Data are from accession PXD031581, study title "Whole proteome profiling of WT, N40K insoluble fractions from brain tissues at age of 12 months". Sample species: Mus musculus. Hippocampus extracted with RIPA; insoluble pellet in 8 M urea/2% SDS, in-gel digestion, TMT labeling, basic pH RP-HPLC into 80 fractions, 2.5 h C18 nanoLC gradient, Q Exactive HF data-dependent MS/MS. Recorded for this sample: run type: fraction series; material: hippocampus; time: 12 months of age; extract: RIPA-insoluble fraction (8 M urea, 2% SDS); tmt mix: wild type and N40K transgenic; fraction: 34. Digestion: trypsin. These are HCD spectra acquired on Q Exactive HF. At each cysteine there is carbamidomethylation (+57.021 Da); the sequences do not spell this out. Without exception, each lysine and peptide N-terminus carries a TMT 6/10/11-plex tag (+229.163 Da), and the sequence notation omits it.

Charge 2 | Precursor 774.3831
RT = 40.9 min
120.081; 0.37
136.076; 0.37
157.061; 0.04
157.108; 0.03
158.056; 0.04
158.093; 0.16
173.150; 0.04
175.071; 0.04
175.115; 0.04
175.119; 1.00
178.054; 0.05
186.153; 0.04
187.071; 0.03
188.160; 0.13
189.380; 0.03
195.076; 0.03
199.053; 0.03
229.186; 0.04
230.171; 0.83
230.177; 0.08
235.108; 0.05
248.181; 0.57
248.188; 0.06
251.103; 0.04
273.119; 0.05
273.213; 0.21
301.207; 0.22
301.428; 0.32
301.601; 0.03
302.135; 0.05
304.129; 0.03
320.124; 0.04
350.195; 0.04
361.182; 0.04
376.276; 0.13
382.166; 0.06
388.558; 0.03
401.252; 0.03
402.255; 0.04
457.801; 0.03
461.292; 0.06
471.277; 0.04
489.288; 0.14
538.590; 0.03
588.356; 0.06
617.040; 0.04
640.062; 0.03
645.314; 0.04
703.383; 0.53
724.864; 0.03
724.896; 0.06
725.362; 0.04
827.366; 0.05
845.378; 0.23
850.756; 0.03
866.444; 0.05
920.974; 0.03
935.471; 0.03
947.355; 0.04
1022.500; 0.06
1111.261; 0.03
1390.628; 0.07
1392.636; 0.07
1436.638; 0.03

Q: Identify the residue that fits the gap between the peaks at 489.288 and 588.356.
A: The distance between the peaks is 99.068, which fits the residue mass of valine (V), 99.068.

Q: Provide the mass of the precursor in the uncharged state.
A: 1546.752 Da, calculated as (m/z − 1.00728) × 2.

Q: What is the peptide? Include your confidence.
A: ATSVDYSSFADR
Conf.: confident, 99%

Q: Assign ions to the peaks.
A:
ion	m/z
y1	175.12
intact tag	230.17
b5	703.38
imm(Y)	136.08
imm(F)	120.08
y7	845.38
b1	301.21
a1	273.21
y1-NH3	158.09
b3	489.29
b8-H2O	1022.50
a3	461.29
b4	588.36
b6	866.44
y7-H2O	827.37
int SF	235.11
y2-NH3	273.12
int SVD	302.14
int SS-H2O	157.06
int YS	251.10
b3-H2O	471.28
y3	361.18
int SS	175.07
b2	402.26
y1-H2O	157.11
int AD	187.07
b7-H2O	935.47

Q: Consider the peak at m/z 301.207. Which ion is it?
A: At m/z 301.207 the ion is b1, which denotes the first residue (A), charge 1+.

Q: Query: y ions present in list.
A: y1, y3 and y7.

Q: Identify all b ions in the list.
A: b1, b2, b3, b4, b5 and b6.

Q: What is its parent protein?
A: C2 domain-containing protein 5 (C2cd5, A0A0N4SW93), residues 864 to 875.